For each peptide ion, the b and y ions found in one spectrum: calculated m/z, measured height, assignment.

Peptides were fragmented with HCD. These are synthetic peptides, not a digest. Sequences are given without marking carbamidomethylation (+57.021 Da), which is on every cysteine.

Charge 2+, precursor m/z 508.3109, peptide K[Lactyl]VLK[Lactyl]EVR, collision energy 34
175.119 <200> (y1) / 274.187 <130> (y2) / 300.192 <149> (b2) / 302.177 <59> (y4²⁺) / 358.719 <40> (y5²⁺) / 403.230 <112> (y3) / 413.276 <56> (b3) / 603.346 <267> (y4) /
716.430 <1000> (y5) / 815.499 <325> (y6)

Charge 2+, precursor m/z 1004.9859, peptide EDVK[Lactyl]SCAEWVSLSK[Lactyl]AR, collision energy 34
175.119 <191> (y1) / 245.077 <277> (b2) / 246.156 <106> (y2) / 344.145 <75> (b3) / 446.272 <102> (y3) / 533.304 <361> (y4) / 544.261 <71> (b4) / 631.293 <32> (b5) /
646.388 <144> (y5) / 733.420 <1000> (y6) / 832.489 <515> (y7) / 1018.568 <702> (y8) / 1147.611 <537> (y9) / 1218.648 <461> (y10)

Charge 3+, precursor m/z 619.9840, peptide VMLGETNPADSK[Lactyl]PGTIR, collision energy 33
175.119 <66> (y1) / 231.116 <118> (b2) / 272.166 <142> (y5²⁺) / 288.203 <19> (y2) / 344.200 <5> (b3) / 372.224 <16> (y6²⁺) / 389.251 <16> (y3) / 446.272 <79> (y4) /
530.264 <21> (b5) / 543.325 <1000> (y5) / 557.299 <76> (y10²⁺) / 631.312 <18> (b6) / 743.441 <55> (y6) / 745.355 <136> (b7) / 830.473 <165> (y7) / 913.445 <12> (b9) /
945.500 <337> (y8) / 1016.537 <50> (y9) / 1028.472 <22> (b10) / 1113.590 <151> (y10) / 1115.504 <11> (b11) / 1227.633 <22> (y11)

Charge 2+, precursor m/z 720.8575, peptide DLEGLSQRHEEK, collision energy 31
147.113 <322> (y1) / 229.118 <1000> (b2) / 276.155 <427> (y2) / 358.161 <237> (b3) / 405.198 <92> (y3) / 415.182 <380> (b4) / 450.233 <17> (b8²⁺) / 457.228 <30> (y7²⁺) /
513.770 <48> (y8²⁺) / 518.762 <4> (b9²⁺) / 528.266 <57> (b5) / 542.281 <864> (y9²⁺) / 583.283 <260> (b10²⁺) / 606.802 <721> (y10²⁺) / 615.298 <113> (b6) / 647.805 <664> (b11²⁺) /
663.344 <496> (y11²⁺) / 698.358 <79> (y5) / 826.417 <164> (y6) / 899.458 <138> (b8) / 913.449 <602> (y7) / 1026.533 <122> (y8) / 1036.517 <239> (b9) / 1083.554 <412> (y9) /
1165.560 <286> (b10) / 1212.597 <286> (y10) / 1294.602 <58> (b11)

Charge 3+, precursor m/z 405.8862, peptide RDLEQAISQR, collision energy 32
175.119 <745> (y1) / 195.608 <11> (y3²⁺) / 252.150 <26> (y4²⁺) / 257.635 <38> (b4²⁺) / 272.135 <135> (b2) / 303.178 <99> (y2) / 321.664 <40> (b5²⁺) / 385.219 <216> (b3) /
390.210 <1000> (y3) / 503.294 <574> (y4) / 514.262 <495> (b4) / 521.270 <16> (b9²⁺) / 574.331 <309> (y5) / 642.321 <340> (b5) / 702.389 <44> (y6) / 713.358 <400> (b6) /
826.442 <11> (b7)

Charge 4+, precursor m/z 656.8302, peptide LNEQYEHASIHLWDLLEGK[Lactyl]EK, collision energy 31
147.113 <193> (y1) / 228.134 <447> (b2) / 259.145 <36> (y6³⁺) / 276.155 <154> (y2) / 331.671 <20> (y5²⁺) / 357.177 <110> (b3) / 388.213 <90> (y6²⁺) / 441.542 <13> (b11³⁺) /
457.704 <11> (b7²⁺) / 476.271 <110> (y3) / 485.235 <21> (b4) / 533.293 <704> (y4) / 536.738 <38> (b9²⁺) / 579.606 <78> (b14³⁺) / 616.660 <27> (y15³⁺) / 648.299 <65> (b5) /
659.674 <13> (y16³⁺) / 661.810 <246> (b11²⁺) / 662.336 <1000> (y5) / 714.029 <66> (y17³⁺) / 718.352 <61> (b12²⁺) / 720.380 <104> (y11²⁺) / 756.715 <30> (y18³⁺) / 775.420 <430> (y6) /
776.922 <15> (y12²⁺) / 777.341 <8> (b6) / 799.729 <67> (y19³⁺) / 811.392 <62> (b13²⁺) / 820.438 <58> (y13²⁺) / 826.736 <35> (b20³⁺) / 837.743 <229> (y20³⁺) / 855.957 <29> (y14²⁺) /
868.905 <328> (b14²⁺) / 888.504 <278> (y7) / 914.400 <5> (b7) / 924.486 <146> (y15²⁺) / 925.447 <212> (b15²⁺) / 981.989 <16> (b16²⁺) / 985.437 <42> (b8) / 989.007 <106> (y16²⁺) /
1003.531 <398> (y8) / 1070.539 <181> (y17²⁺) / 1072.469 <70> (b9) / 1134.568 <62> (y18²⁺) / 1185.553 <55> (b10) / 1189.610 <382> (y9) / 1199.090 <3> (y19²⁺) / 1302.694 <101> (y10) /
1322.612 <16> (b11) / 1439.753 <29> (y11) / 1552.837 <11> (y12)

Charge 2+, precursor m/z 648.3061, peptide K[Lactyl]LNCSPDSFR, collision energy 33
175.119 <513> (y1) / 314.207 <537> (b2) / 322.187 <137> (y2) / 409.219 <818> (y3) / 428.250 <485> (b3) / 524.246 <92> (y4) / 621.299 <1000> (y5) / 708.331 <784> (y6)

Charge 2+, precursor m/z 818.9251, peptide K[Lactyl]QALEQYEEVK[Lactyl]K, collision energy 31
147.113 <463> (y1) / 329.182 <990> (b2) / 347.229 <754> (y2) / 400.219 <924> (b3) / 446.297 <199> (y3) / 498.256 <80> (y7²⁺) / 513.303 <55> (b4) / 531.759 <53> (b8²⁺) /
575.340 <215> (y4) / 596.280 <9> (b9²⁺) / 704.383 <186> (y5) / 867.446 <108> (y6) / 995.504 <137> (y7) / 1124.547 <642> (y8) / 1191.553 <47> (b9) / 1237.631 <120> (y9) /
1308.668 <1000> (y10) / 1436.727 <58> (y11) / 1490.737 <18> (b11)

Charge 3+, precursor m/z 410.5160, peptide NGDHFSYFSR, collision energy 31
172.072 <14> (b2) / 175.119 <266> (y1) / 205.113 <151> (y3²⁺) / 212.582 <5> (b4²⁺) / 262.151 <670> (y2) / 286.645 <28> (y4²⁺) / 287.099 <10> (b3) / 409.219 <1000> (y3) /
424.158 <36> (b4) / 472.225 <115> (y7²⁺) / 528.214 <8> (b9²⁺) / 529.738 <30> (y8²⁺) / 558.249 <121> (y9²⁺) / 571.226 <29> (b5) / 572.283 <204> (y4) / 658.258 <19> (b6) /
659.315 <224> (y5) / 806.383 <108> (y6) / 943.442 <3> (y7)

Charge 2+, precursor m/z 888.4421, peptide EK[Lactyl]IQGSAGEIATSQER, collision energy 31
175.119 <831> (y1) / 304.162 <306> (y2) / 330.166 <1000> (b2) / 432.220 <62> (y3) / 443.250 <239> (b3) / 519.252 <108> (y4) / 571.309 <92> (b4) / 603.291 <98> (y12²⁺) /
620.300 <202> (y5) / 628.330 <204> (b5) / 629.320 <182> (b12²⁺) / 691.337 <190> (y6) / 736.865 <37> (b14²⁺) / 786.399 <68> (b7) / 804.421 <223> (y7) / 843.421 <130> (b8) /
933.464 <90> (y8) / 990.485 <307> (y9) / 1061.522 <136> (y10) / 1205.576 <274> (y12) / 1333.634 <293> (y13) / 1446.718 <34> (y14)

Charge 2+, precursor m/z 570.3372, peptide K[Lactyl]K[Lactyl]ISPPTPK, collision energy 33
147.113 <377> (y1) / 244.166 <823> (y2) / 270.163 <38> (y5²⁺) / 345.213 <44> (y3) / 401.239 <832> (b2) / 442.266 <96> (y4) / 514.324 <337> (b3) / 539.319 <1000> (y5) /
601.356 <244> (b4) / 626.351 <675> (y6) / 739.435 <879> (y7) / 896.509 <95> (b7) / 939.551 <299> (y8)

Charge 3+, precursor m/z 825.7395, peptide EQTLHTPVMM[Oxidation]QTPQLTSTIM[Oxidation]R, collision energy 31
175.119 <339> (y1) / 258.108 <384> (b2) / 305.153 <6> (b5²⁺) / 322.154 <112> (y2) / 359.156 <472> (b3) / 435.238 <148> (y3) / 453.738 <20> (b8²⁺) / 483.258 <12> (y8²⁺) /
519.258 <81> (b9²⁺) / 531.784 <626> (y9²⁺) / 582.308 <86> (y10²⁺) / 592.776 <125> (b10²⁺) / 609.299 <157> (b5) / 623.318 <111> (y5) / 656.805 <33> (b11²⁺) / 707.329 <82> (b12²⁺) /
710.347 <445> (b6) / 724.366 <492> (y6) / 755.855 <47> (b13²⁺) / 807.400 <97> (b7) / 837.450 <317> (y7) / 876.426 <40> (b15²⁺) / 906.468 <356> (b8) / 926.950 <18> (b16²⁺) /
965.508 <179> (y8) / 1002.489 <47> (y17²⁺) / 1037.508 <279> (b9) / 1062.561 <1000> (y9) / 1109.555 <8> (y19²⁺) / 1163.609 <42> (y10) / 1184.544 <181> (b10) / 1312.602 <28> (b11) /
1413.650 <100> (b12) / 1438.703 <26> (y12)